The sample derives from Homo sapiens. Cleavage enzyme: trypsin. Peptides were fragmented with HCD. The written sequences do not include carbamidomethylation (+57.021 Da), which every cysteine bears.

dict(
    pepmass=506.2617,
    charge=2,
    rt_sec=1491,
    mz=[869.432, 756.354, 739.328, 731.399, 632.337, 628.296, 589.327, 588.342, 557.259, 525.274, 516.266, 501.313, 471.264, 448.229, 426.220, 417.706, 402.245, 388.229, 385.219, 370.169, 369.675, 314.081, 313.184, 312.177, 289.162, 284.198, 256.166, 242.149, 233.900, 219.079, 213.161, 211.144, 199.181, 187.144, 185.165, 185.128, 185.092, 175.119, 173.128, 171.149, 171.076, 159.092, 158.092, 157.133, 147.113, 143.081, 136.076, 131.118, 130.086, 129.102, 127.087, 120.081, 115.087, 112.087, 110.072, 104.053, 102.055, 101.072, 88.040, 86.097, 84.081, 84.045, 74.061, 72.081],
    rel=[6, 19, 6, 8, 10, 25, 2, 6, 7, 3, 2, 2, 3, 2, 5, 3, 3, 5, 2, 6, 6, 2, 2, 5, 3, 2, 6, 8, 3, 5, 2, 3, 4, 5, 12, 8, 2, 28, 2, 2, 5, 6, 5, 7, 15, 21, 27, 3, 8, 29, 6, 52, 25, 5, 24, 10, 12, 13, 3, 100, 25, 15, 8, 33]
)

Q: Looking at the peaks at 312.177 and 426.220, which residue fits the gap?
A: Gap of 114.043 observed, consistent with residue mass 114.043 for asparagine (N).

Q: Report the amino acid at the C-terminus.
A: Arginine, symbol R.

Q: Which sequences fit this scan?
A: [Carbamyl]-VIQAMNHR
Match confidence: almost certain

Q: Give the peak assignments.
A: imm. L/I 86.097, imm. V 72.081, y1 175.119, y5 628.296, a1 115.087, imm. H 110.072, b1 143.081, y6 756.354, imm. Q-NH3 84.045, imm. Q 101.072, imm. M 104.053, int. IQ 242.149, y4 557.259, y6-NH3²⁺ 370.169, y6-NH3 739.328, y7 869.432, b2 256.166, imm. R-NH3 112.087, y3 426.220, y1-NH3 158.092, y2 312.177, int. IQA 313.184

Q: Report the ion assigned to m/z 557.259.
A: The ion y4 accounts for m/z 557.259: the last 4 residues (MNHR), charge 1+.